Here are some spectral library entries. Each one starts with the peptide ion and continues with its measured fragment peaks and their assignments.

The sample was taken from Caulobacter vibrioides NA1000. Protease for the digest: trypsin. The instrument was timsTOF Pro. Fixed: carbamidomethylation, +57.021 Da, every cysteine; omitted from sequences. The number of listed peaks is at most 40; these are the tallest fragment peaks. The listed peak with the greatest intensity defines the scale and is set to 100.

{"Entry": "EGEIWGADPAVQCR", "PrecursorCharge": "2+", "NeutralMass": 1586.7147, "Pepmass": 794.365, "mz_array": [973.451,730.366,1587.719,1159.531,615.275,316.113,587.279,597.268,654.291,463.207,429.196,846.409,845.390,580.268,672.295,858.360,430.172,729.359,383.193,916.431,486.231,502.192,743.343,712.341,786.352,571.264,845.414,401.201,562.278,1365.576,715.334,1163.531,714.347,819.431,648.331,1020.467,335.147,411.191,1272.618,1367.602], "intensity_array": [100.00,98.88,91.06,74.17,42.09,30.18,29.39,26.68,24.79,24.60,22.57,22.28,21.98,21.50,17.72,17.68,17.04,15.98,14.48,12.98,11.87,11.19,10.22,9.44,8.96,7.99,7.94,7.02,6.34,6.29,6.15,6.10,5.81,5.47,5.13,5.08,4.94,4.89,4.89,4.84], "label": ["y9","y6","p","y10","b5","b3","a5","b5-H2O","b6-H2O","y3","b4","","y7","y10^2","b6","b8","internal WGAD","","internal DPAV","y8","internal GEIW","","b7","","","y10-H2O^2","","a4","y4","","a7","","","","","","y2","b4-H2O","y11",""]}
Confidence: high, 99%

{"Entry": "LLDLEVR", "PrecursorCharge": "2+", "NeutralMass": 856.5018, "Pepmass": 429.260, "mz_array": [631.345,516.313,744.425,274.183,614.313,274.190,403.231,350.183,257.163,229.118,288.204,358.164,613.334,754.398,574.335,476.267,747.555,245.845,371.800,324.806,641.333,632.561,385.055,518.444,634.873,115.564], "intensity_array": [100.00,40.80,37.77,22.86,16.42,13.95,12.52,5.31,5.12,4.55,4.55,4.17,4.17,4.08,3.89,3.41,3.41,3.23,3.23,2.94,2.47,2.18,1.71,1.33,1.23,1.14], "label": ["y5","y4","y6","","y5-NH3","y2","y3","","y2-NH3","internal LD","","internal DLE","y5-H2O","","","","","","","","","","","","",""]}
Confidence: high, 99%

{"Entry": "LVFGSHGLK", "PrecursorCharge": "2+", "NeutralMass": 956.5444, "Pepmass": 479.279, "mz_array": [745.398,598.331,844.470,598.288,571.301,541.307,454.281,727.381,486.213,429.193,401.199,709.381,617.295,808.436,581.316,549.255,452.224,527.276,299.666,395.202,468.201,505.251,845.491,220.148,497.254,339.138,543.248,367.139,413.178,436.267,846.418,423.235,698.362,434.235,405.177,563.274,663.306,535.298,551.257,297.133], "intensity_array": [100.00,30.69,13.62,9.92,9.86,9.08,8.07,6.81,5.81,4.48,4.26,3.41,2.56,2.40,2.34,2.14,2.04,1.75,1.71,1.65,1.65,1.63,1.57,1.55,1.53,1.49,1.35,1.31,1.29,1.29,1.27,1.25,1.23,1.21,1.17,1.15,1.15,1.13,1.13,1.11], "label": ["y7","y6","y8","","","y5","y4","y7-H2O","","","","","","","","","","","y6^2","internal SHGL","","","","","","internal GSHG","","","","y4-H2O","","","b7","","","","","","",""]}
Confidence: high, 99%